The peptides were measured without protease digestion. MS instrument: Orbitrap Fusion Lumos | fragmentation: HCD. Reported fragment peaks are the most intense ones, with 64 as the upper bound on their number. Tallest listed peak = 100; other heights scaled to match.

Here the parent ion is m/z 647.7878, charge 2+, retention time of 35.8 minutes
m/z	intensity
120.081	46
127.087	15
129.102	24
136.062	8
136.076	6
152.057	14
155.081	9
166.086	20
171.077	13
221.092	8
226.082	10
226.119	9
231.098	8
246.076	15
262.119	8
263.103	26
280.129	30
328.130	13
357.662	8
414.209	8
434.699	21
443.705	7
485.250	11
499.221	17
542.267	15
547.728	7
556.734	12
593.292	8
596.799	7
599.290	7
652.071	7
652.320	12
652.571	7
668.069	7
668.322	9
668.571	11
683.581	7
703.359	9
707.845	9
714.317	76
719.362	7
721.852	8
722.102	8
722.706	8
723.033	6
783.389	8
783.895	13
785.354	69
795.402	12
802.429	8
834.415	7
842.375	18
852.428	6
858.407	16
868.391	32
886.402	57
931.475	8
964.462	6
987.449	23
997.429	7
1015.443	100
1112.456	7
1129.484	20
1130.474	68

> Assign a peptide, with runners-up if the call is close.
REQAGGDATENF - 0.99

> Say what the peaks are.
120.081 imm F | 166.086 y1+ | 231.098 int TE | 262.119 y2-H2O+ | 263.103 y2-NH3+ | 280.129 y2+ | 357.662 b7++ | 414.209 b3+ | 434.699 b9-H2O++ | 443.705 b9++ | 485.250 b4+ | 499.221 b10-H2O++ | 542.267 b5+ | 556.734 b11-NH3++ | 599.290 b6+ | 714.317 b7+ | 785.354 b8+ | 858.407 a9+ | 868.391 b9-H2O+ | 886.402 b9+ | 987.449 a10+ | 997.429 b10-H2O+ | 1015.443 b10+ | 1112.456 b11-NH3+ | 1129.484 b11+